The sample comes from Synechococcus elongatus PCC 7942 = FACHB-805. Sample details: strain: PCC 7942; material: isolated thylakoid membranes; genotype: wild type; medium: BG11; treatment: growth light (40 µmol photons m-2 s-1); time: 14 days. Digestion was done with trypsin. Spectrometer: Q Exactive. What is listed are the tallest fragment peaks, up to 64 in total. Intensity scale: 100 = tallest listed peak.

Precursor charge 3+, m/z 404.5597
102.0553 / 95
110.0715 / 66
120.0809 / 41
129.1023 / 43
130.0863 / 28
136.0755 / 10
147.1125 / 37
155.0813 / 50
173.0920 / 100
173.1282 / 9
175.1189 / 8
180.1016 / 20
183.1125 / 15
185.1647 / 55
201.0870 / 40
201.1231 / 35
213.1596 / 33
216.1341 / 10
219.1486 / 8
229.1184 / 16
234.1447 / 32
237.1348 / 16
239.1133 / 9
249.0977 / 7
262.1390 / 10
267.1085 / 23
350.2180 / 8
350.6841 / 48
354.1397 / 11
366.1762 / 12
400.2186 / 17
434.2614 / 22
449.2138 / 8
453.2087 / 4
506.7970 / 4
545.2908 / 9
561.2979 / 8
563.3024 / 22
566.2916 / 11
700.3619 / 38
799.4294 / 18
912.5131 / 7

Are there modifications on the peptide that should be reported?
No reportable modification.

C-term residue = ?
Lysine (K)

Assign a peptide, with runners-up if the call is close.
AEVLVHESLSK
Certainty: 0.99

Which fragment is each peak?
147.1125 y1 | 234.1447 y2 | 434.2614 y4 | 563.3024 y5 | 700.3619 y6 | 350.6841 y6²⁺ | 799.4294 y7 | 400.2186 y7²⁺ | 912.5131 y8 | 201.0870 b2 | 129.1023 y1-H2O | 130.0863 y1-NH3 | 216.1341 y2-H2O | 545.2908 y5-H2O | 173.0920 a2 | 173.1282 internal SL-CO | 183.1125 internal SL-H2O | 185.1647 internal VL-CO | 201.1231 internal SL | 213.1596 internal VL | 229.1184 internal EV | 237.1348 internal VH | 239.1133 internal HE-CO | 249.0977 internal HE-H2O | 267.1085 internal HE | 350.2180 internal LVH | 354.1397 internal HES | 366.1762 internal VHE | 453.2087 internal VHES | 102.0553 imm(E) | 110.0715 imm(H)

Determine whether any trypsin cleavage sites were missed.
Count: 0.

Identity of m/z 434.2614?
The signal at m/z 434.2614 is annotated y4: the last 4 residues (SLSK), charge 1+.

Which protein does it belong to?
Uncharacterized protein (Synpcc7942_0013, Q31SC4), residues 37 to 47.

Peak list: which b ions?
b2.